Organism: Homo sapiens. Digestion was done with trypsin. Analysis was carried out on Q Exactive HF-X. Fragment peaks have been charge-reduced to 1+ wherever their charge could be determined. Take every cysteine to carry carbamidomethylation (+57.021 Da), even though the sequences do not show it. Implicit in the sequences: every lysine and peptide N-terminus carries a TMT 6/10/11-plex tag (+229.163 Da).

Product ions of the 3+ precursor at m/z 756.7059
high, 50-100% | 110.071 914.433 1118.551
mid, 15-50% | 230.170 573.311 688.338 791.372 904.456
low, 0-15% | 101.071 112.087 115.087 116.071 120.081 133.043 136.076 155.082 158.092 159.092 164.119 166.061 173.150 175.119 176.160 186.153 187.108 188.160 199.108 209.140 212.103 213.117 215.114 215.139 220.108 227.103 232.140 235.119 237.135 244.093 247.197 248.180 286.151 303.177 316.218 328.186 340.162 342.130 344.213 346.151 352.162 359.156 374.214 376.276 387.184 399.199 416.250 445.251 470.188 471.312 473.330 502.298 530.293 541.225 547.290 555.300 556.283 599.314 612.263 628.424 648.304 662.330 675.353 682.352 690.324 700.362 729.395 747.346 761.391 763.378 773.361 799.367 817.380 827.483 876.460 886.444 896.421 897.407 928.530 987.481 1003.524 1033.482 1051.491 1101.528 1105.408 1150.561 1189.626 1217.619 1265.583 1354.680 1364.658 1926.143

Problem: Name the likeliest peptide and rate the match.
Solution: NWCTLVDVHPEDQAAAGR [0.99]

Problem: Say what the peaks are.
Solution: y9+ at 914.43; imm. H at 110.07; b7+ at 1118.55; b4+ at 791.37; y6+ at 573.31; cleaved tag at 230.17; b5+ at 904.46; y7+ at 688.34; y8+ at 817.38; b8+ at 1217.62; y1+ at 175.12; y10+ at 1051.49; y10-H2O+ at 1033.48; internal-VH at 237.14; b1+ at 344.21; b3+ at 690.32; b6+ at 1003.52; b2+ at 530.29; internal-PE at 227.10; b5-H2O+ at 886.44; b4-H2O+ at 773.36; internal-PE-CO at 199.11; internal-PED at 342.13; y5+ at 445.25; a5+ at 876.46; internal-VH-CO at 209.14; internal-HP at 235.12; y6-NH3+ at 556.28; y1-NH3+ at 158.09; a2+ at 502.30; imm. W at 159.09; y12+ at 1265.58; y4+ at 374.21; internal-PEDQA at 541.23; y11+ at 1150.56; a3+ at 662.33; internal-PEDQ at 470.19; y9-NH3+ at 897.41; y3+ at 303.18; a8+ at 1189.63; y9-H2O+ at 896.42; a4+ at 763.38; y2-NH3+ at 215.11; b7-NH3+ at 1101.53; imm. Q at 101.07; imm. R-NH3 at 112.09; internal-LVD at 328.19; y3-NH3+ at 286.15; internal-DQ at 244.09; y2+ at 232.14; y13+ at 1364.66; a1+ at 316.22; b9+ at 1354.68; imm. C(cam) at 133.04; internal-PEDQAA at 612.26; y8-H2O+ at 799.37; internal-TL at 215.14; internal-DVH at 352.16

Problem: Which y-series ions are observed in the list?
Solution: y1, y2, y3, y4, y5, y6, y7, y8, y9, y10, y11, y12 and y13.